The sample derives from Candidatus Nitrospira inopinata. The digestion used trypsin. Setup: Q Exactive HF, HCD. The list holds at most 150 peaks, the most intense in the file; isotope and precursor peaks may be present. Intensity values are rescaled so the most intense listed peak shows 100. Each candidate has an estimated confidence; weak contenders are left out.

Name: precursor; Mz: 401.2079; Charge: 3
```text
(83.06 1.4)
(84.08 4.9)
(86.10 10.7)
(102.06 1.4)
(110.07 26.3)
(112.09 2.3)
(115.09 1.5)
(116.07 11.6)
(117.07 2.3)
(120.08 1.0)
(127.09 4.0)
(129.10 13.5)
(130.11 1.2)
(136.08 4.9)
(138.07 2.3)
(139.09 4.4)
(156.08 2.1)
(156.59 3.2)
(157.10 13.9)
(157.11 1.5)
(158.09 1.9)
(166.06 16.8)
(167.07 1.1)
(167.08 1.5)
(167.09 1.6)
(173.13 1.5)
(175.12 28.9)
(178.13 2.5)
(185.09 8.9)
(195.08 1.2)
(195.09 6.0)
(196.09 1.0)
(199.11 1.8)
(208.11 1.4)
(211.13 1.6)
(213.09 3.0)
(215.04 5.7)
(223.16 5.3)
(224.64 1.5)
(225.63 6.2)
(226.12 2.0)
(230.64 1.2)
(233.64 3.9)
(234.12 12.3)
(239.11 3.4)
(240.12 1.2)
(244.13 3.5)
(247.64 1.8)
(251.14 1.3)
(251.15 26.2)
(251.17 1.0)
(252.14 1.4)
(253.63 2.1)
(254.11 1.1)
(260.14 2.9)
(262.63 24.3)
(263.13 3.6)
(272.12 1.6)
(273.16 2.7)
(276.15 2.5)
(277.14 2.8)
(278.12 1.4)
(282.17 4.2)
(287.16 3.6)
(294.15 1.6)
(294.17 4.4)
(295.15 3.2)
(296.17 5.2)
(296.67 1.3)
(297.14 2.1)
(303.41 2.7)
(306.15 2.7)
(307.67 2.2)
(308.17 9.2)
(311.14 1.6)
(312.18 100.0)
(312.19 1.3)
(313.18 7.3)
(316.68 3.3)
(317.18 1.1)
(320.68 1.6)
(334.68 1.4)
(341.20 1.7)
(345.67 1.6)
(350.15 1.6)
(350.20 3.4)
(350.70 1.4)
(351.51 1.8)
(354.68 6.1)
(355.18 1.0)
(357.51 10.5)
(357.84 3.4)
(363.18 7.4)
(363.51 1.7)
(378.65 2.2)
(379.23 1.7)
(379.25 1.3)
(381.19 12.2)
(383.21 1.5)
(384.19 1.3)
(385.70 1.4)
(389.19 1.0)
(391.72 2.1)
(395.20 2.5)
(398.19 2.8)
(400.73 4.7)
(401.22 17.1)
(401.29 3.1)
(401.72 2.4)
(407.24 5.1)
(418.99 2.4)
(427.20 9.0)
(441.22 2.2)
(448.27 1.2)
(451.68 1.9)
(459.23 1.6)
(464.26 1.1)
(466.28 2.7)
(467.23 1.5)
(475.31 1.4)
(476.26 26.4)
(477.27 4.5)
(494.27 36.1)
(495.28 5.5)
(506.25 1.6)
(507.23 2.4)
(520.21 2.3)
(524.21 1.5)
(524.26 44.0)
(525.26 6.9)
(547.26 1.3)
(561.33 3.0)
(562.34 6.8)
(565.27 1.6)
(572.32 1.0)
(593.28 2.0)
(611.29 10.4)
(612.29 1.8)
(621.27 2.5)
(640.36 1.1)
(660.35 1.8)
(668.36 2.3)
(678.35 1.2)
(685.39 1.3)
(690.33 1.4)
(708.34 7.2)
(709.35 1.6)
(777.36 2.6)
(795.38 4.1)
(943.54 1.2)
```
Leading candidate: IHGVSPSPDHR - 99%
PTMs: none | Formula: C51H80N18O16 | Monoisotopic mass: 1200.6000 Da | Mass error: +1.6 ppm | Matched intensity: 69% | Cleavages seen: 10 of 10 | Protein match: Uncharacterized protein (NITINOP_0053, A0A0S4KRL7) | Residues: 108-118 | Organism: Candidatus Nitrospira | Measured neutral mass: 1200.602 Da
Labelled peaks: 175.12 -> y1, 312.18 -> y2, 156.59 -> y2++, 427.20 -> y3, 524.26 -> y4, 262.63 -> y4++, 611.29 -> y5, 306.15 -> y5++, 708.34 -> y6, 354.68 -> y6++, 795.38 -> y7, 398.19 -> y7++, 363.51 -> y10+++, 251.15 -> b2, 308.17 -> b3, 407.24 -> b4, 494.27 -> b5, 247.64 -> b5++, 296.17 -> b6++, 678.35 -> b7, 157.11 -> y1-H2O, 158.09 -> y1-NH3, 294.17 -> y2-H2O, 295.15 -> y2-NH3, 506.25 -> y4-H2O, 507.23 -> y4-NH3, 253.63 -> y4-H2O++, 593.28 -> y5-H2O, 297.14 -> y5-H2O++, 690.33 -> y6-H2O, 345.67 -> y6-H2O++, 777.36 -> y7-H2O, 389.19 -> y7-H2O++, 467.23 -> y9-H2O++, 476.26 -> b5-H2O, 287.16 -> b6-H2O++, 660.35 -> b7-H2O, 223.16 -> a2, 379.25 -> a4, 466.28 -> a5, 395.20 -> p-H2O+++, 129.10 -> internal GV-CO, 157.10 -> internal GV, 167.08 -> internal SP-H2O, 167.09 -> internal HG-CO, 185.09 -> internal SP, 195.09 -> internal HG, 213.09 -> internal PD, 226.12 -> internal GVS-H2O, 244.13 -> internal GVS, 254.11 -> internal SPS-H2O, 272.12 -> internal SPS, 350.15 -> internal PDH, 381.19 -> internal HGVS, 86.10 -> imm L/I, 110.07 -> imm H, 112.09 -> imm R-NH3, 130.11 -> internal GV-CO iso1, 196.09 -> internal HG iso1, 263.13 -> y4++ iso1, 296.67 -> b6++ iso1, 313.18 -> y2 iso1, 355.18 -> y6++ iso1, 477.27 -> b5-H2O iso1, 495.28 -> b5 iso1, 525.26 -> y4 iso1, 612.29 -> y5 iso1, 709.35 -> y6 iso1